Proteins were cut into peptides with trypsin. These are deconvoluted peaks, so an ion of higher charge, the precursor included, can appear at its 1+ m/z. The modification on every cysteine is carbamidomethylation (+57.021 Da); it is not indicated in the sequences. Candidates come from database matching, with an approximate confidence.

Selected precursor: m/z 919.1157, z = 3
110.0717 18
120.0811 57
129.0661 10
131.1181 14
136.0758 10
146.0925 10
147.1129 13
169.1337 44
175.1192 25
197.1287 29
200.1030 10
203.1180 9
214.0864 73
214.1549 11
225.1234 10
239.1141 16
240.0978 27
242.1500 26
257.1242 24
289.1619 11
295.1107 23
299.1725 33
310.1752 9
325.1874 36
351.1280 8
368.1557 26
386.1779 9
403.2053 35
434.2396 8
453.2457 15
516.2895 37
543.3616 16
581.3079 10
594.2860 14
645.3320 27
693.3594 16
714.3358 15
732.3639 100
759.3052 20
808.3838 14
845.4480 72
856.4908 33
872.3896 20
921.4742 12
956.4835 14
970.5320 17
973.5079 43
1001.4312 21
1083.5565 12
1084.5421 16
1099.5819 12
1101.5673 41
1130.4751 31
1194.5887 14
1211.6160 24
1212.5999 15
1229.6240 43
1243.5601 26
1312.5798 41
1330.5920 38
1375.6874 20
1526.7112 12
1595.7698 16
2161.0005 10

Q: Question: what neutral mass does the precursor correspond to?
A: Result 2754.325 Da; calc: (m/z − 1.00728) × 3.

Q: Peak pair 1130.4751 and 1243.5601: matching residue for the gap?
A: Here the gap is 113.0850, a match for leucine or isoleucine (L/I) with its residue mass of 113.0841.

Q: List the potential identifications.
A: SSQDGFHLEELSPVQQQLSEINNR (secure, 99%)

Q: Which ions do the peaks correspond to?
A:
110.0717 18 imm H
120.0811 57 imm F
129.0661 10 none
131.1181 14 none
136.0758 10 none
146.0925 10 none
147.1129 13 none
169.1337 44 internal PV-CO
175.1192 25 y1
197.1287 29 internal PV
200.1030 10 none
203.1180 9 none
214.0864 73 none
214.1549 11 internal QL-CO
225.1234 10 none
239.1141 16 none
240.0978 27 none
242.1500 26 internal QL
257.1242 24 internal QQ
289.1619 11 y2
295.1107 23 none
299.1725 33 none
310.1752 9 none
325.1874 36 internal PVQ
351.1280 8 none
368.1557 26 none
386.1779 9 y3-NH3
403.2053 35 y3
434.2396 8 none
453.2457 15 internal PVQQ
516.2895 37 y4
543.3616 16 none
581.3079 10 internal PVQQQ
594.2860 14 none
645.3320 27 y5
693.3594 16 none
714.3358 15 none
732.3639 100 y6
759.3052 20 b7
808.3838 14 none
845.4480 72 y7
856.4908 33 none
872.3896 20 b8
921.4742 12 none
956.4835 14 y8-NH3
970.5320 17 none
973.5079 43 y8
1001.4312 21 b9
1083.5565 12 y9-H2O
1084.5421 16 y9-NH3
1099.5819 12 none
1101.5673 41 y9
1130.4751 31 b10
1194.5887 14 none
1211.6160 24 y10-H2O
1212.5999 15 y10-NH3
1229.6240 43 y10
1243.5601 26 b11
1312.5798 41 b12-H2O
1330.5920 38 b12
1375.6874 20 none
1526.7112 12 b14
1595.7698 16 none
2161.0005 10 none

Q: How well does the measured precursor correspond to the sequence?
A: We calculate m/z 919.1142, so the error is +1.6 ppm.